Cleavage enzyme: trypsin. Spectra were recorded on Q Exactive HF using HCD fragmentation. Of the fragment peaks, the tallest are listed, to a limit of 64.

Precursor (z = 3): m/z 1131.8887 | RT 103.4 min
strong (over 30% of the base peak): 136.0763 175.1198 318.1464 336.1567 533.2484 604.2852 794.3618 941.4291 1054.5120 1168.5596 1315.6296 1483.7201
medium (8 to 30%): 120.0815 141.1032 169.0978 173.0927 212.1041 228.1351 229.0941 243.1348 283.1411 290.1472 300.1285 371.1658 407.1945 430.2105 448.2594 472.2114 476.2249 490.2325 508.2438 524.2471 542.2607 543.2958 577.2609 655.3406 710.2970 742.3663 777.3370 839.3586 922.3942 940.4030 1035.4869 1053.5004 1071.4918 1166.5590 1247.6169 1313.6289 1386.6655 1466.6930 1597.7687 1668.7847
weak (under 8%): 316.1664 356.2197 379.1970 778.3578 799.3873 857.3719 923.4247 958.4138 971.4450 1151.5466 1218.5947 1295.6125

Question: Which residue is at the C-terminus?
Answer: Residue: arginine (R).

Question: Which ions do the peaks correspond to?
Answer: {"y1 +R": 175.12, "y2 +D": 290.15, "y3 +W": 476.22, "y4 +G": 533.25, "y5 +A": 604.29, "y6 +W[+3.9949]": 794.36, "y7 +F": 941.43, "y8 +L": 1054.51, "y9 +N": 1168.56, "y10 +F": 1315.63, "y11 +A": 1386.67, "y12 +P": 1483.72, "y12++": 742.37, "y13 +N": 1597.77, "y13++": 799.39, "y14 +A": 1668.78, "b2 +AT": 173.09, "b3 +Y": 336.16, "b4 +A": 407.19, "b5 +T": 508.24, "b7 +SD": 710.30, "b8 +F": 857.37, "b9 +T": 958.41, "b10 +L": 1071.49, "b12 +LE": 1313.63, "y6-NH3": 777.34, "y7-H2O": 923.42, "y12-NH3": 1466.69, "b3-H2O": 318.15, "b5-H2O": 490.23, "b6-H2O": 577.26, "b8-H2O": 839.36, "b9-H2O": 940.40, "b10-H2O": 1053.50, "b12-H2O": 1295.61, "a4": 379.20, "int. PA-CO": 141.10, "int. PA": 169.10, "int. NP": 212.10, "int. LN": 228.14, "int. NN": 229.09, "int. LE": 243.13, "int. ANP": 283.14, "int. PAF": 316.17, "int. LLE": 356.22, "int. NNAA": 371.17, "int. NPAF": 430.21, "int. PAFNL": 543.30, "F immonium": 120.08, "Y immonium": 136.08}

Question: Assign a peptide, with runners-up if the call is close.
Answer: ATYATSDFTLLELNNAANPAFNLFW[+3.9949]AGWDR - 90%

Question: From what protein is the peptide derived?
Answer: Protease 1 (P15636, Achromobacter lyticus), residues 312 to 341.

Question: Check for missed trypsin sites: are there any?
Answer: None.

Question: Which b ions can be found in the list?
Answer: b2, b3, b4, b5, b7, b8, b9, b10 and b12.